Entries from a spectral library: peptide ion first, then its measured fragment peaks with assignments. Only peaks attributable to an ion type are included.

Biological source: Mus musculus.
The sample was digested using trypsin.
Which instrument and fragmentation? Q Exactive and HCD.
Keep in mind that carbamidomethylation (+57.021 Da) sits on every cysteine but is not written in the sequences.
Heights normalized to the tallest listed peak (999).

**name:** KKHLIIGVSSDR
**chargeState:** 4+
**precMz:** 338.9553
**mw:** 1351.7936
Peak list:
- [110.071, 734] [imm. H]
- [112.087, 115] [imm. R-NH3]
- [129.102, 532] [b2++]
- [158.092, 210] [y1-NH3]
- [175.118, 999] [y1]
- [232.607, 103] [y4++]
- [251.149, 128] [internal HL]
- [273.118, 123] [y2-NH3]
- [290.145, 340] [y2]
- [377.177, 825] [y3]
- [395.768, 221] [b7++]
- [446.198, 162] [y4-H2O]
- [464.209, 653] [y4]
- [507.338, 125] [b4]
Confidence in the match: 99%